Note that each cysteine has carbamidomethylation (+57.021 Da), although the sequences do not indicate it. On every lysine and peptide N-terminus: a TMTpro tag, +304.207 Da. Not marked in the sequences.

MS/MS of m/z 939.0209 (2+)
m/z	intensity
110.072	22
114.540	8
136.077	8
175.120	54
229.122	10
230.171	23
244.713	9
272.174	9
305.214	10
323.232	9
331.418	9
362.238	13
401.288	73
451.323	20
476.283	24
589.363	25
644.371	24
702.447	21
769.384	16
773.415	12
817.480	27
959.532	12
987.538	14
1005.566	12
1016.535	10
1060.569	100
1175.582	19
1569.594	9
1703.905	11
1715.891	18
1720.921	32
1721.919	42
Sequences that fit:
1. GNLLDTSVEQDLIR (prob. 99%)
Modified residues: only the fixed ones | Elemental formula: C74[13C]7H138N20[15N]2O28 | Calculated mass: 1876.0226 Da | Error: +2.4 ppm | Backbone bonds with an ion: 11 of 13 | Protein match: BBSome complex member BBS2 (Bbs2, Q9CWF6) | Position in protein: 326-339 | Species: Mus musculus | Residues the ladder does not order: Q10-D11
Fragment matches: 1060.57: y9; 401.29: y3; 175.12: y1; 817.48: b5; 589.36: b3; 476.28: b2; 644.37: y5; 702.45: b4; 1175.58: y10; 987.54: b7-H2O; 362.24: b1; 1005.57: b7; 773.42: y6; 959.53: y8; 305.21: intact tag

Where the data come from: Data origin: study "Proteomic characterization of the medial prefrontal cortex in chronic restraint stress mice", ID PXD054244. The biological source of the sample is Mus musculus. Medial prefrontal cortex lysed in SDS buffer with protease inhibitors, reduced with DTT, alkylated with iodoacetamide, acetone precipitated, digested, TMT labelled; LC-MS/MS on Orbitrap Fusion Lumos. Conditions of this sample: material: medial prefrontal cortex. Proteins were digested with trypsin. Instrument: Orbitrap Fusion Lumos.